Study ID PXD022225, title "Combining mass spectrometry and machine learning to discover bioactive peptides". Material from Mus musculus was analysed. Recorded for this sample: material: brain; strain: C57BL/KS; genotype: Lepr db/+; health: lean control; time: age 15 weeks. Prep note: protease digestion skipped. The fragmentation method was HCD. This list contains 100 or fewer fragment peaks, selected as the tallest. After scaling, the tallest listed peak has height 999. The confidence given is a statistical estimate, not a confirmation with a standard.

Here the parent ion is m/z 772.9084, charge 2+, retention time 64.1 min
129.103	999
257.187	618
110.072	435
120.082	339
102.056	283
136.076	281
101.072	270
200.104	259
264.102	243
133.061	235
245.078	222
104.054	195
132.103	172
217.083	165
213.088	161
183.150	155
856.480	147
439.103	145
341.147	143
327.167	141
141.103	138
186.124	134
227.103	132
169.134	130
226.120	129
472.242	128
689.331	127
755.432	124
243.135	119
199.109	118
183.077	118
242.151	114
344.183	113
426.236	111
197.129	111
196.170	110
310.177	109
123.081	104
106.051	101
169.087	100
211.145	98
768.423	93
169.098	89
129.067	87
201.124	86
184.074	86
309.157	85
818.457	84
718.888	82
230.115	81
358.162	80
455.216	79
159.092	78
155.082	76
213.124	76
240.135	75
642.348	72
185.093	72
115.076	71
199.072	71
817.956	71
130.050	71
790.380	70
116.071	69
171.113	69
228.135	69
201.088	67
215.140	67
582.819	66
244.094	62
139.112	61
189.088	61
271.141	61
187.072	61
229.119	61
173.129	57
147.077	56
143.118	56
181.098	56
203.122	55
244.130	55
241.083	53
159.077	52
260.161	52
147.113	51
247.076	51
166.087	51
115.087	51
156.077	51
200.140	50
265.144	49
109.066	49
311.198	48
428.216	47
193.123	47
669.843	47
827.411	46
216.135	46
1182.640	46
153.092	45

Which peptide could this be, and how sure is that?
DELGKVLTPTQVMN (confidence 99%)

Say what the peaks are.
- 102.056: imm E
- 101.072: imm Q
- 264.102: y2
- 133.061: y1
- 245.078: b2
- 104.054: imm M
- 217.083: a2
- 856.480: b8
- 689.331: y6
- 755.432: b7
- 358.162: b3
- 642.348: b6
- 790.380: y7
- 582.819: b11-18^2
- 247.076: y2-17
- 1182.640: b11

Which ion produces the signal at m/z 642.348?
m/z 642.348 is labelled b6, which refers to the first 6 residues (DELGKV), charge 1+.